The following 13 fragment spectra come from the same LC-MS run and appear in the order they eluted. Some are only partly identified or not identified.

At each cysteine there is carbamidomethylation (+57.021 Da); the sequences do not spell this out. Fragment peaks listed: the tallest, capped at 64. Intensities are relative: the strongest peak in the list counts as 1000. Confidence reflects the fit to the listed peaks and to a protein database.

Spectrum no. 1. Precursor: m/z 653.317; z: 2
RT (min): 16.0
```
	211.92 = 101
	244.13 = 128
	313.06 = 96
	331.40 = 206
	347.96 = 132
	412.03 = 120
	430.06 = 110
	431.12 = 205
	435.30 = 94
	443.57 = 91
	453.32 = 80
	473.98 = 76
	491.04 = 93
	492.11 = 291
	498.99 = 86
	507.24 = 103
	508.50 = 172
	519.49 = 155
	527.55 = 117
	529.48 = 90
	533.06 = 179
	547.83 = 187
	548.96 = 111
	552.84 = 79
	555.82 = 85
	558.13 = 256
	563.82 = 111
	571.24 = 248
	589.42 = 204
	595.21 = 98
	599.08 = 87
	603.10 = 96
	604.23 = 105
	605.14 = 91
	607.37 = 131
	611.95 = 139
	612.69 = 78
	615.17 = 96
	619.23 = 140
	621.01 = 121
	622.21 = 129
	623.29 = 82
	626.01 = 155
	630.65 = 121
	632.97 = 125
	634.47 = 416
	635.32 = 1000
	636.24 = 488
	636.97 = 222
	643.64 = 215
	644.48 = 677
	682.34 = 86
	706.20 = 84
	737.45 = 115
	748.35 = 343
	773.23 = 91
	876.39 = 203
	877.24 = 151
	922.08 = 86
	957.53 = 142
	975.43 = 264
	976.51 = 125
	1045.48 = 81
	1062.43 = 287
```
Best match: DSQVQSQTTSPK
Est. probability: 99%
Mods: none | Calculated mass: 1304.6208 Da | Matched intensity: 22% | Measured neutral mass: 1304.619 Da
Labelled peaks: 244.13 y2, 313.06 b3-H2O, 558.13 b5, 644.48 precursor-H2O^2+, 748.35 y7, 773.23 b7, 876.39 y8, 975.43 y9 or b9, 1062.43 b10

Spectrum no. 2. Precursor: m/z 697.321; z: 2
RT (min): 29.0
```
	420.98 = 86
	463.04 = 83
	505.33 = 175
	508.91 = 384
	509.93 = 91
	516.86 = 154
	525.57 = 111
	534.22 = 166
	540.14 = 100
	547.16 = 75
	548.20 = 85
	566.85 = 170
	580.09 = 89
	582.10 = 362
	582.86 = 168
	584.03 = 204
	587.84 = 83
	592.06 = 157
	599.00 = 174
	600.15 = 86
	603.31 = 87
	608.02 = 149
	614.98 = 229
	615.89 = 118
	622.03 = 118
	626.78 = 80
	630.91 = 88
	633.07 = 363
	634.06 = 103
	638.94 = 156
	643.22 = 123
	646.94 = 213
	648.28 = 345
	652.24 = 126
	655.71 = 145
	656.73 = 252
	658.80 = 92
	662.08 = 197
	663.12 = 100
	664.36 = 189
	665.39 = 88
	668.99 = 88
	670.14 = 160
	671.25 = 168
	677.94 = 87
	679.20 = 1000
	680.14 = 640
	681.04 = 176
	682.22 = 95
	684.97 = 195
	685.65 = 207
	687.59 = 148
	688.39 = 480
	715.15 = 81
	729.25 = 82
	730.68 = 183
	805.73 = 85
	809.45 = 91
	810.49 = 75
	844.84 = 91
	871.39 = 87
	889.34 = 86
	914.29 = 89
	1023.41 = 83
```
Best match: EAAVMAAASSGSGER
Est. probability: 55%
Runners-up: QKNNVENSGM(ox)EK, probability 15%
Measured neutral mass: 1392.627 Da
Labelled peaks for the leading candidate: 505.33 y5, 592.06 y6, 633.07 y14^2+, 679.20 y7, 688.39 precursor-H2O^2+, 715.15 b8, 871.39 b10-H2O, 889.34 b10, 1023.41 y11

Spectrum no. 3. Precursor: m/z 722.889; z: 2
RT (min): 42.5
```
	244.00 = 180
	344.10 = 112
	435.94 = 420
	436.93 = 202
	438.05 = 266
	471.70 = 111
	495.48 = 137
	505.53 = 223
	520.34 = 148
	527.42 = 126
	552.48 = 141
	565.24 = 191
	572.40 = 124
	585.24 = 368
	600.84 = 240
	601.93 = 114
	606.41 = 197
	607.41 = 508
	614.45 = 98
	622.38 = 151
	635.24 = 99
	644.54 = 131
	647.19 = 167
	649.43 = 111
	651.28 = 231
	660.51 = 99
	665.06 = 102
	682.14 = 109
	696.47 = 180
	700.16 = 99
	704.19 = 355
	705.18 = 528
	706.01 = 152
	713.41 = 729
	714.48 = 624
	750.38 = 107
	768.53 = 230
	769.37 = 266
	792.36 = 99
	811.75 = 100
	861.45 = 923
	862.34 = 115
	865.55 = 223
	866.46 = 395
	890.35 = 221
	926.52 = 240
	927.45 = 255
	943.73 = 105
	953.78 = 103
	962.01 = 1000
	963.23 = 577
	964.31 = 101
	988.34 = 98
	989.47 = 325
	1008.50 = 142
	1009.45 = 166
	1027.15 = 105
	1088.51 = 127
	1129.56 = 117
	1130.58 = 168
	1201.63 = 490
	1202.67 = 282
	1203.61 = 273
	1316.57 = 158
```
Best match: KLTNEEIMEIPK
Est. probability: 90%
Mods: none | Calculated mass: 1443.7643 Da | Matched intensity: 9% | Measured neutral mass: 1443.763 Da
Labelled peaks: 244.00 y2, 988.34 y8, 1088.51 b9, 1201.63 b10, 1202.67 b10 13C, 1316.57 y11

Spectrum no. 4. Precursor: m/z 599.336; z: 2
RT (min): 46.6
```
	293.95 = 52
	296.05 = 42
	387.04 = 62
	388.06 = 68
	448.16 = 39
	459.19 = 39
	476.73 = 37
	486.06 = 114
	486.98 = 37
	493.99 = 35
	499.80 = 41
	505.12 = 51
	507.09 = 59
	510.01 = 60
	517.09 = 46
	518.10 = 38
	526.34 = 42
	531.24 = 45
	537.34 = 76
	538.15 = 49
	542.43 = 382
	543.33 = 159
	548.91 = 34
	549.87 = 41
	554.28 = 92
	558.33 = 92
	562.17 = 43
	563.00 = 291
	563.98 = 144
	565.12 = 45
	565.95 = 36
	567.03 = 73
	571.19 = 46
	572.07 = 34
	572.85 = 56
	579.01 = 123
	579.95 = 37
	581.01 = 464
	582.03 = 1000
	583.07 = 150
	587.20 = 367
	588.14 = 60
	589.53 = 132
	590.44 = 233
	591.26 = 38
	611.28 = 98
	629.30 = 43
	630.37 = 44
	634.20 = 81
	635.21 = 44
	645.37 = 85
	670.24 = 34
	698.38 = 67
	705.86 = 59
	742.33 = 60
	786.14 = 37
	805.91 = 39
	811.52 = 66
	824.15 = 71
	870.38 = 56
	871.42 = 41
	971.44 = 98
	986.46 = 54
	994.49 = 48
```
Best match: IICLSGPPGVGK
Est. probability: 99%
Mods: only the fixed ones | Calculated mass: 1196.6587 Da | Matched intensity: 20% | Measured neutral mass: 1196.657 Da
Labelled peaks: 486.06 y10^2+, 537.34 y6-NH3, 554.28 y6, 587.20 b5, 588.14 b5 13C, 590.44 precursor-H2O^2+, 611.28 y7, 698.38 y8, 971.44 y10, 994.49 b10

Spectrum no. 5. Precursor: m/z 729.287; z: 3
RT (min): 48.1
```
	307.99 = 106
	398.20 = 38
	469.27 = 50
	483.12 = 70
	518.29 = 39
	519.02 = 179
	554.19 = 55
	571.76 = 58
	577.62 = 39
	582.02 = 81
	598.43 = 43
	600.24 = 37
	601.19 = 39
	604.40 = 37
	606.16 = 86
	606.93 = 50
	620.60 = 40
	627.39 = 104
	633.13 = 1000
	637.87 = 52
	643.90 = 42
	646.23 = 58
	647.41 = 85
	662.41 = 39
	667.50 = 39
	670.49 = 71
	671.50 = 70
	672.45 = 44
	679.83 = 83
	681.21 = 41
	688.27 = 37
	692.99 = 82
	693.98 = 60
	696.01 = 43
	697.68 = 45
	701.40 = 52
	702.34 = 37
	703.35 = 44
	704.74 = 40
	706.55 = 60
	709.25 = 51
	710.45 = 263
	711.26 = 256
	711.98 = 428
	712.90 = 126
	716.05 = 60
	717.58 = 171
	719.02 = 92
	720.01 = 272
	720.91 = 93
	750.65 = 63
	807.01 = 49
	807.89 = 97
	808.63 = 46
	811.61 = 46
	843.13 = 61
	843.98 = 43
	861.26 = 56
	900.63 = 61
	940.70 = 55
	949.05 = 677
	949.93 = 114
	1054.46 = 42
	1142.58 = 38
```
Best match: ECPNADCGAGTFM(ox)ANHFDR
Est. probability: 99%
Mods: oxidation on M13 | Calculated mass: 2184.8412 Da | Matched intensity: 30% | Measured neutral mass: 2184.839 Da
Labelled peaks: 554.19 b5-H2O, 606.16 y10^2+, 633.13 y17^3+, 688.27 y5, 807.89 y14^2+, 949.05 y17^2+ or b17^2+

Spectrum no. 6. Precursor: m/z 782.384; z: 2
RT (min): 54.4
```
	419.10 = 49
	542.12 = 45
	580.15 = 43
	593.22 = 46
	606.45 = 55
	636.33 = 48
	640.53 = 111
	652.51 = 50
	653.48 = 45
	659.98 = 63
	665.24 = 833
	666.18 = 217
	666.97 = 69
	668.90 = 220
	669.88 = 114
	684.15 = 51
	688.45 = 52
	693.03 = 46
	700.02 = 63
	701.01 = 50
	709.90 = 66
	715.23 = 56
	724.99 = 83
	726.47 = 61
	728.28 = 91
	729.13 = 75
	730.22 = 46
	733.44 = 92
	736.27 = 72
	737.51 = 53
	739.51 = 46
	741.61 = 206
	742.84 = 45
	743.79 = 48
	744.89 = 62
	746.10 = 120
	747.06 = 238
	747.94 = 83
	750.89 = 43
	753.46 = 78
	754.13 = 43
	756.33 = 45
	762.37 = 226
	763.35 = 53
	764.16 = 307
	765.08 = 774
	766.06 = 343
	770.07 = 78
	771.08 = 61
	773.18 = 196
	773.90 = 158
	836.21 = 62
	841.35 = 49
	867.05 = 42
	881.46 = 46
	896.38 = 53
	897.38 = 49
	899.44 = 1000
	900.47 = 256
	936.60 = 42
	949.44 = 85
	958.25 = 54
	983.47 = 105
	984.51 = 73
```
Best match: RFDMDPPVGPFGTK
Est. probability: 90%
Mods: none | Calculated mass: 1562.7551 Da | Matched intensity: 37% | Measured neutral mass: 1562.753 Da
Labelled peaks: 419.10 b3, 606.45 y6, 665.24 b5, 666.18 b5 13C, 762.37 b6, 763.35 b6 13C, 773.18 precursor-H2O^2+, 841.35 b7-H2O, 881.46 y9-H2O, 899.44 y9, 900.47 y9 13C

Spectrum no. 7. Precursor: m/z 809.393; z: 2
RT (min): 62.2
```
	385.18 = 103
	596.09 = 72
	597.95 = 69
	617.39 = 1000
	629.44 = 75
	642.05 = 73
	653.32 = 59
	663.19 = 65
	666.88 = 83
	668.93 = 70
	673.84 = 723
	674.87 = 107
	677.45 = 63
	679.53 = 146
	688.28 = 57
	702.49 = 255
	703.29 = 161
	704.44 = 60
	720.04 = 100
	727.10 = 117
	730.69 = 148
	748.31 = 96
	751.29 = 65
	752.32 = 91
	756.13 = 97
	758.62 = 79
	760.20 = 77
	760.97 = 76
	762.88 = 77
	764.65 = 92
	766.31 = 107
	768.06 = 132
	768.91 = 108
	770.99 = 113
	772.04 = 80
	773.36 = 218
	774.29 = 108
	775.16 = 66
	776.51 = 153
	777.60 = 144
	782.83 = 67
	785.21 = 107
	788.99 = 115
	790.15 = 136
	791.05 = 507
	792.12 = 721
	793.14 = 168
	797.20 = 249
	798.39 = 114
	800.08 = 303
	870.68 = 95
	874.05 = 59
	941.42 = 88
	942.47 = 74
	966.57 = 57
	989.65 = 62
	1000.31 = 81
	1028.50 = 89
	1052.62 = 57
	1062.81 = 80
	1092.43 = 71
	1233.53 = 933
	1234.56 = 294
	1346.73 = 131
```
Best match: SAILPM(ox)LQAEEDER
Est. probability: 98%
Mods: oxidation on M6 | Calculated mass: 1616.7716 Da | Matched intensity: 41% | Measured neutral mass: 1616.771 Da
Labelled peaks: 385.18 b4, 617.39 y10^2+, 629.44 b6, 673.84 y11^2+, 677.45 y5, 730.69 y12^2+, 748.31 y6, 800.08 precursor-H2O^2+, 870.68 b8, 941.42 b9, 989.65 y8, 1052.62 b10-H2O, 1233.53 y10, 1234.56 y10 13C, 1346.73 y11

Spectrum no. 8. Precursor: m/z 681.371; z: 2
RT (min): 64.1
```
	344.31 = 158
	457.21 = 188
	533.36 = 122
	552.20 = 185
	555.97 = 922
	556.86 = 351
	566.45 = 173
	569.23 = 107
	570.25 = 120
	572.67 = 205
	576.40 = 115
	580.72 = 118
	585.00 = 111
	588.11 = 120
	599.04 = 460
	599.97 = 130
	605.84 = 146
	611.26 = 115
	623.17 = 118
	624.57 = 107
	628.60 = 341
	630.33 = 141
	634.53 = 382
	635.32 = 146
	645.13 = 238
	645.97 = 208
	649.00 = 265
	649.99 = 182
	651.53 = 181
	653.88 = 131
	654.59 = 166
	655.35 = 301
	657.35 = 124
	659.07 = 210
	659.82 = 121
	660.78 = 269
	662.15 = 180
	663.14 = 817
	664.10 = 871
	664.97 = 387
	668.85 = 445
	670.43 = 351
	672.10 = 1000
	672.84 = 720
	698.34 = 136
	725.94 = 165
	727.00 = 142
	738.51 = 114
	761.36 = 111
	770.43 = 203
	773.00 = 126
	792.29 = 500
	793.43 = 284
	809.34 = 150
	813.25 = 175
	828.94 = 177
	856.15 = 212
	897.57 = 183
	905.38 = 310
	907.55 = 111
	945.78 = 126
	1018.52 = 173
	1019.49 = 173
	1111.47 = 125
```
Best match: TELLIQMDGLTK
Est. probability: 99%
Mods: none | Calculated mass: 1360.7272 Da | Matched intensity: 28% | Measured neutral mass: 1360.727 Da
Labelled peaks: 457.21 b4, 533.36 y5, 552.20 b5-H2O, 566.45 y10^2+, 570.25 b5, 664.10 y6, 664.97 y6 13C, 672.10 precursor-H2O^2+, 698.34 b6, 792.29 y7, 793.43 y7 13C, 905.38 y8, 1018.52 y9

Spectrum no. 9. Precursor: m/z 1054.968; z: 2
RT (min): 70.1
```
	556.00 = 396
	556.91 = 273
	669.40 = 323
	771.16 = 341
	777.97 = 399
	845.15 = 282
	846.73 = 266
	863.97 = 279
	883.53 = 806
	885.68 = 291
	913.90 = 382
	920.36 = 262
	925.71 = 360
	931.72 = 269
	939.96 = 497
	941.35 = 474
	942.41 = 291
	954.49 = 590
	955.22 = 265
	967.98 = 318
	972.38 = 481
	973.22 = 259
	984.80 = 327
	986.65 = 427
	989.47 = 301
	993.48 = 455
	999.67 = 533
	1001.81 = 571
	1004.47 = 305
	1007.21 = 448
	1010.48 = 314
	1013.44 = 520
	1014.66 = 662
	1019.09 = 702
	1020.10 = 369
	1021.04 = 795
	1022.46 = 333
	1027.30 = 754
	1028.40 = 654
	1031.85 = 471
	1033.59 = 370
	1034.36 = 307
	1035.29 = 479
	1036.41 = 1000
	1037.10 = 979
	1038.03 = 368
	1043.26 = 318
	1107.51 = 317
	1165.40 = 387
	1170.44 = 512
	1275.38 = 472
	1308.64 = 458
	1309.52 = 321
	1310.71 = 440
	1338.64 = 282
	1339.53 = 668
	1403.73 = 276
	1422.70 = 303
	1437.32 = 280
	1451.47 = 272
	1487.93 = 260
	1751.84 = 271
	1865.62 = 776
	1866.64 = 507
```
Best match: VENQDAIDACM(ox)VGM(ox)LADPK
Est. probability: 90%
Mods: oxidation on M11 and oxidation on M14 | Calculated mass: 2107.9224 Da | Matched intensity: 9% | Measured neutral mass: 2107.921 Da
Labelled peaks: 993.48 y9, 1339.53 y12, 1865.62 b17, 1866.64 b17 13C

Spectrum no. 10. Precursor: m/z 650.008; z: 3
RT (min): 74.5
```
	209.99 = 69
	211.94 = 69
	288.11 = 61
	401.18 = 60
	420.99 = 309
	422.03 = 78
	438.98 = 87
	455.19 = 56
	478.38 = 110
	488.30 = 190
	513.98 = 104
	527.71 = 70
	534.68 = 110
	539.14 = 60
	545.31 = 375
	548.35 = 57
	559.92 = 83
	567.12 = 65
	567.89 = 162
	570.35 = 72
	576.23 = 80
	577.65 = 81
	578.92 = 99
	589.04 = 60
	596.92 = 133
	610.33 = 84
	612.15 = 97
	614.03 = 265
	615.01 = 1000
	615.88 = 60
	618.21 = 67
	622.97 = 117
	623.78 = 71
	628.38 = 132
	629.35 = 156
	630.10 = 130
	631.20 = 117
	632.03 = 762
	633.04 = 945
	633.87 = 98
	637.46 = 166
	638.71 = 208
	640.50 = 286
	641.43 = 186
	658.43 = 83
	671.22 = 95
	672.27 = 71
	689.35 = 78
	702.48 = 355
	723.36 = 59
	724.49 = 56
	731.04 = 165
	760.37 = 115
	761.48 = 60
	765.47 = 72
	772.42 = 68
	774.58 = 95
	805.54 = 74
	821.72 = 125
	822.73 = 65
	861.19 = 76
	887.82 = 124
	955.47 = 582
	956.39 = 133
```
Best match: VQQVDTTGAGDAFIGSLLR
Est. probability: 99%
Mods: none | Calculated mass: 1947.0062 Da | Matched intensity: 25% | Measured neutral mass: 1947.002 Da
Labelled peaks: 288.11 y2, 401.18 y3, 438.98 y8^2+, 455.19 b4, 488.30 y4, 527.71 b11-H2O^2+, 545.31 y5, 570.35 b5, 589.04 y12^2+, 640.50 y6-H2O, 658.43 y6, 671.22 b6, 702.48 b14^2+, 731.04 b15^2+, 765.47 b16-H2O^2+, 772.42 b7, 774.58 b16^2+, 805.54 y7, 861.19 y17^2+, 887.82 b18^2+

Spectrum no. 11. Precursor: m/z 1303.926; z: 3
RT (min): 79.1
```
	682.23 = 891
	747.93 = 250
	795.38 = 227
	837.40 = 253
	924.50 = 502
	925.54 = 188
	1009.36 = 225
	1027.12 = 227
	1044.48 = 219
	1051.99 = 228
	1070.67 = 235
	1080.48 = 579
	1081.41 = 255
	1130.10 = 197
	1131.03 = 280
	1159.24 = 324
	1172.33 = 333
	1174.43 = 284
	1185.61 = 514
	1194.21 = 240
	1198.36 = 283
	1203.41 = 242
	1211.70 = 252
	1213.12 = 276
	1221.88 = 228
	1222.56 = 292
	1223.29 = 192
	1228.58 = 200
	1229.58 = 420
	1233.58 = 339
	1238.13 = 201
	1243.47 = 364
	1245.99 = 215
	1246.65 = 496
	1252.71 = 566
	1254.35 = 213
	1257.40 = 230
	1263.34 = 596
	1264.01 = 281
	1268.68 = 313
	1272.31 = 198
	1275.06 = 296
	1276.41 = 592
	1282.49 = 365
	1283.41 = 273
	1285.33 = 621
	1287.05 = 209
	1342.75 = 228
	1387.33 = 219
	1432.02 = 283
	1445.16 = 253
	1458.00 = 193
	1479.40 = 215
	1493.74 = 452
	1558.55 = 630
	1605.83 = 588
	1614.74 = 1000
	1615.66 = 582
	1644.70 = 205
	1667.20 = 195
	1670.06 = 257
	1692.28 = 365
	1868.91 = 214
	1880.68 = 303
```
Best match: LVTPEGEEHEFEAPDDAYILDSAETAGVELPYSCR
Est. probability: 90%
Mods: only the fixed ones | Calculated mass: 3908.7575 Da | Matched intensity: 37% | Measured neutral mass: 3908.756 Da
Labelled peaks: 682.23 y5, 795.38 y6, 837.40 b8-H2O, 924.50 y7, 925.54 y7 13C, 1080.48 y9, 1081.41 y9 13C, 1221.88 y22^2+, 1229.58 b22^2+, 1233.58 y33^3+, 1252.71 y11, 1257.40 y23^2+, 1268.68 b11, 1493.74 b28^2+, 1558.55 b29^2+, 1605.83 b30-H2O^2+, 1614.74 b30^2+, 1880.68 y17

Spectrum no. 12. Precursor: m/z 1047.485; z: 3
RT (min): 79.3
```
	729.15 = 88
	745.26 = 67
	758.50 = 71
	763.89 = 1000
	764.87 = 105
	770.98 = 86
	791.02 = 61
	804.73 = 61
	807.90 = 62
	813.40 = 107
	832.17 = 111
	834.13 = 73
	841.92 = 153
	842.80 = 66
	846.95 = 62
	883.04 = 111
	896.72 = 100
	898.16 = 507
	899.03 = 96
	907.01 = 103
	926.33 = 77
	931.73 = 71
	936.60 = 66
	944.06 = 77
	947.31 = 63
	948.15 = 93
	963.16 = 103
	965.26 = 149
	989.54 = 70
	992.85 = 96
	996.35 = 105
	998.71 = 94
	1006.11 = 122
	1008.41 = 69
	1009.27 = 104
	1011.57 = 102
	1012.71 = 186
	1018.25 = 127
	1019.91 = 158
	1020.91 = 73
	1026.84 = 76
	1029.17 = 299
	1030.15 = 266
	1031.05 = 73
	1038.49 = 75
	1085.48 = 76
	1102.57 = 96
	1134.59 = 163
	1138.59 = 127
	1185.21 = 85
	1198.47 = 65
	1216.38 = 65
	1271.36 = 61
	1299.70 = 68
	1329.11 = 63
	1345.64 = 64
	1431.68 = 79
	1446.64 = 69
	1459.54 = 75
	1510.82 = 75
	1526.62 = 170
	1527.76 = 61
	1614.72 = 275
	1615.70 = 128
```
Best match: NAISSADITDEVELGVPGEAFNFSQCQNK
Est. probability: 90%
Mods: only the fixed ones | Calculated mass: 3139.4404 Da | Matched intensity: 44% | Measured neutral mass: 3139.433 Da
Labelled peaks: 758.50 b15^2+, 763.89 y13^2+, 807.90 b16^2+, 813.40 y14^2+, 841.92 y15^2+, 898.16 y16^2+, 963.16 y17^2+, 1008.41 y8-NH3, 1012.71 y18^2+, 1134.59 y20^2+, 1185.21 y21^2+, 1198.47 b12-H2O, 1216.38 b12, 1345.64 b13, 1431.68 b27-H2O^2+, 1526.62 y13, 1527.76 y13 13C, 1614.72 b16, 1615.70 b16 13C

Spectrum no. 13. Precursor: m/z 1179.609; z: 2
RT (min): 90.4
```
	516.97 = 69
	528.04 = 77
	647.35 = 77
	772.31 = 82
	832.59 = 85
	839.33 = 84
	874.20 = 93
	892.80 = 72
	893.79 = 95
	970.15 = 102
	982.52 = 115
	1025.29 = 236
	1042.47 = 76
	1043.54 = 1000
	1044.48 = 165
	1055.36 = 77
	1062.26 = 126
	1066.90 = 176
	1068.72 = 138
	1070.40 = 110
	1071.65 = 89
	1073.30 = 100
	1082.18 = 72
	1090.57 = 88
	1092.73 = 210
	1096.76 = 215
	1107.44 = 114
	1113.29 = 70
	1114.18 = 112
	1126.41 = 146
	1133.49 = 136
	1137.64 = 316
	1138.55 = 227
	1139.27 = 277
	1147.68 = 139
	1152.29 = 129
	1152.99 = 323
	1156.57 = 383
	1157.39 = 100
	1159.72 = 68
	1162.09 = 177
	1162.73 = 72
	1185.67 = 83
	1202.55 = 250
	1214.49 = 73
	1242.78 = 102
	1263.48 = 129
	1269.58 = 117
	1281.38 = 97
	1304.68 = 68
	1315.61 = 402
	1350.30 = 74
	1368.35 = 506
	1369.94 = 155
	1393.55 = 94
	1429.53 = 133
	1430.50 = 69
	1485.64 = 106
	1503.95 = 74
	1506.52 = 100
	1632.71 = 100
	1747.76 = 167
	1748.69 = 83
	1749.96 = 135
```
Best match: VNAVNLDFSEILPEEVEAELK
Est. probability: 90%
Mods: none | Calculated mass: 2357.2002 Da | Matched intensity: 31% | Measured neutral mass: 2357.203 Da
Labelled peaks: 1043.54 y9, 1044.48 y9 13C, 1073.30 y19^2+, 1156.57 y10, 1157.39 y10 13C, 1202.55 b11, 1269.58 y11, 1315.61 b12, 1485.64 y13, 1632.71 y14, 1747.76 y15, 1748.69 y15 13C

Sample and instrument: Digestion: trypsin. The fragmentation method was CID. Expect fragment mass errors of up to 0.5 m/z.